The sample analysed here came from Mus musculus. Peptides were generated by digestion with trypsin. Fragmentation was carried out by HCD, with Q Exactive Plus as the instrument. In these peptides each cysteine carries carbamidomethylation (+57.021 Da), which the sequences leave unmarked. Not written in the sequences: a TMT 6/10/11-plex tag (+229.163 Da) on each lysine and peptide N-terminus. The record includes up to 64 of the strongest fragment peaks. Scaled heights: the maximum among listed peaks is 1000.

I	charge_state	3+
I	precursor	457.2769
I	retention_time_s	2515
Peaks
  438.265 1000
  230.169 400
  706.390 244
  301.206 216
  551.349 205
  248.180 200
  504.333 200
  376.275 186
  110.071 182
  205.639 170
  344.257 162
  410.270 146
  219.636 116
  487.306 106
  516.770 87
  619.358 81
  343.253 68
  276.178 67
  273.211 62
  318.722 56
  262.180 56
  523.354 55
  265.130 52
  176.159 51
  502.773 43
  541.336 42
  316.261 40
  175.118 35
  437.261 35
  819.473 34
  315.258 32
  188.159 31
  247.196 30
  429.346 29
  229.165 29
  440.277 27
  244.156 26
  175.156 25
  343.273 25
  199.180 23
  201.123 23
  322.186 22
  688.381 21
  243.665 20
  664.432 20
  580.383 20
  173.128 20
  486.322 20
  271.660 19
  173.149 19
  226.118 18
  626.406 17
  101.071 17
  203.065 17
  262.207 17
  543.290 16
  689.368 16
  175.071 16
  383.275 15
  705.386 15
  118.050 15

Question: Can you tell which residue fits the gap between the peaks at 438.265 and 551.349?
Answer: Here the gap is 113.084, a match for leucine or isoleucine (L/I) with its residue mass of 113.084.

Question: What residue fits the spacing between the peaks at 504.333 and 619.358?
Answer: The difference is 115.025, which corresponds to aspartate (D), residue mass 115.027.

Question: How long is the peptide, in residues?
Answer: 8 residues in total.

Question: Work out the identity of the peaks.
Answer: 376.275 y(1) | 504.333 y(2) | 619.358 y(3) | 706.390 y(4) | 819.473 y(5) | 301.206 b(1) | 438.265 b(2) | 219.636 b(2) 2+ | 551.349 b(3) | 276.178 b(3) 2+ | 664.432 b(4) | 486.322 y(2)-H2O | 487.306 y(2)-NH3 | 244.156 y(2)-NH3 2+ | 688.381 y(4)-H2O | 689.368 y(4)-NH3 | 273.211 a(1) | 410.270 a(2) | 523.354 a(3) | 173.128 internal IS-CO | 175.071 internal SD-CO | 201.123 internal IS | 203.065 internal SD | 101.071 immonium Q | 110.071 immonium H | 230.169 intact tag

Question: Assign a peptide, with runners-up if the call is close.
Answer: AHIISDQK
Conf.: high
Close rivals: nothing close